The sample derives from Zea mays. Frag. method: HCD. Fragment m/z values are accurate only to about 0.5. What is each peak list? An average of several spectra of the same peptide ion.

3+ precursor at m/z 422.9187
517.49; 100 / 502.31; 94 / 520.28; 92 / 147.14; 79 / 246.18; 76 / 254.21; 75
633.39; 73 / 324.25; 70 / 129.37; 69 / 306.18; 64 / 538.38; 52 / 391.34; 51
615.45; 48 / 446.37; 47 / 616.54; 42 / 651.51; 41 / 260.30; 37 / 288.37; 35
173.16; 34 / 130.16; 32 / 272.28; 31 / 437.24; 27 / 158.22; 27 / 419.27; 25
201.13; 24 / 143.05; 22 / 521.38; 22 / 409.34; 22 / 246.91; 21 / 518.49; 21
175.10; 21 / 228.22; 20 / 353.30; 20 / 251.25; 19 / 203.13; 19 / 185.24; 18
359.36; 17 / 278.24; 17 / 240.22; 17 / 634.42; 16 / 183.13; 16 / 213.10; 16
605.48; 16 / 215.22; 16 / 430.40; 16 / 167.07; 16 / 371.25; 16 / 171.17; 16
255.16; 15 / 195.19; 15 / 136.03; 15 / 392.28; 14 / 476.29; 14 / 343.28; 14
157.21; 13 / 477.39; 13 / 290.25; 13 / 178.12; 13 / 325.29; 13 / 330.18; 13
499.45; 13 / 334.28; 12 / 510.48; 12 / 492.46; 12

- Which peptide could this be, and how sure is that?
  EGHITLVASIVK - near certain, 99%

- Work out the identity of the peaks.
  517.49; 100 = y5 / 502.31; 94 = ? / 520.28; 92 = ? / 147.14; 79 = y1 / 246.18; 76 = y2 / 254.21; 75 = ?
633.39; 73 = ? / 324.25; 70 = b3 / 129.37; 69 = ? / 306.18; 64 = ? / 538.38; 52 = b5 / 391.34; 51 = ?
615.45; 48 = ? / 446.37; 47 = y4 / 616.54; 42 = ? / 651.51; 41 = b6 / 260.30; 37 = ? / 288.37; 35 = ?
173.16; 34 = ? / 130.16; 32 = ? / 272.28; 31 = ? / 437.24; 27 = b4 / 158.22; 27 = ? / 419.27; 25 = b4-H2O
201.13; 24 = ? / 143.05; 22 = ? / 521.38; 22 = ? / 409.34; 22 = ? / 246.91; 21 = ? / 518.49; 21 = y5 M+1
175.10; 21 = ? / 228.22; 20 = y2-H2O / 353.30; 20 = ? / 251.25; 19 = ? / 203.13; 19 = ? / 185.24; 18 = ?
359.36; 17 = y3 / 278.24; 17 = ? / 240.22; 17 = ? / 634.42; 16 = ? / 183.13; 16 = ? / 213.10; 16 = ?
605.48; 16 = ? / 215.22; 16 = ? / 430.40; 16 = ? / 167.07; 16 = ? / 371.25; 16 = ? / 171.17; 16 = ?
255.16; 15 = ? / 195.19; 15 = ? / 136.03; 15 = ? / 392.28; 14 = ? / 476.29; 14 = ? / 343.28; 14 = ?
157.21; 13 = ? / 477.39; 13 = ? / 290.25; 13 = ? / 178.12; 13 = ? / 325.29; 13 = ? / 330.18; 13 = ?
499.45; 13 = y5-H2O / 334.28; 12 = ? / 510.48; 12 = ? / 492.46; 12 = ?